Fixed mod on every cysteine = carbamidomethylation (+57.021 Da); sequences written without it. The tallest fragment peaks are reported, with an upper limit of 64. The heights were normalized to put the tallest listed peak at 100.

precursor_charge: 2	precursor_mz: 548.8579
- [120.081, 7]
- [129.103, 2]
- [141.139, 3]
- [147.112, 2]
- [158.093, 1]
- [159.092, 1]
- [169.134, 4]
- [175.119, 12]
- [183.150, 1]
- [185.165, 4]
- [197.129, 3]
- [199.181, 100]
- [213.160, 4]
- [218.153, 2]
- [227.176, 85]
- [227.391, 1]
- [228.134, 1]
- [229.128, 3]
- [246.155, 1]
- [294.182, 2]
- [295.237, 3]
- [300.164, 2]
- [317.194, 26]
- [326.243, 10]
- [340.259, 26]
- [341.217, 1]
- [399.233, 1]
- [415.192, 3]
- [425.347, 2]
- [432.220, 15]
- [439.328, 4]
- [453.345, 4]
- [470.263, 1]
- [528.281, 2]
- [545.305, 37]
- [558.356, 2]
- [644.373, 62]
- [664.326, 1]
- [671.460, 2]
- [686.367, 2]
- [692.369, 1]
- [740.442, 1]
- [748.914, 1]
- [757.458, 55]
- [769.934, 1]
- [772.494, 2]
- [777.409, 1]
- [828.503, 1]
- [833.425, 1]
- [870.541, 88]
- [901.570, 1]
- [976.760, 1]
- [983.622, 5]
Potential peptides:
  LILLVLDAAR (prob. 99%)
Chemical formula: C51H93N13O13; Calculated monoisotopic mass: 1095.7016 Da; Error: -0.3 ppm; Matched intensity: 91%; Bond coverage: 9 of 9; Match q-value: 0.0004; Protein: Regulator of sigma D (rsd, P0AFX5); Residues: 144-153; Measured neutral mass: 1095.701 Da
Peak annotations:
158.093,y1-17
175.119,y1
185.165,internal LV-28
199.181,a2
213.160,internal LV
227.176,b2
229.128,y2-17
246.155,y2
300.164,y3-17
317.194,y3
326.243,internal LLV
340.259,b3
415.192,y4-17
425.347,a4
432.220,y4
439.328,internal ILLV
453.345,b4
528.281,y5-17
545.305,y5
644.373,y6
757.458,y7
870.541,y8
983.622,y9

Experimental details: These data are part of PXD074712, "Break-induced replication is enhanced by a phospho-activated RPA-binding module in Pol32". Species in the dataset: Escherichia coli and Saccharomyces cerevisiae. Experimental condition: material: recombinant Trx-Pol32 RBM (aa 248-264) fusion protein expressed in E. coli; treatment: in vitro kinase reaction with TAP-tagged Cka2. Digestion enzyme: trypsin. The measurements used Orbitrap Exploris 480 as the mass spectrometer and HCD for fragmentation.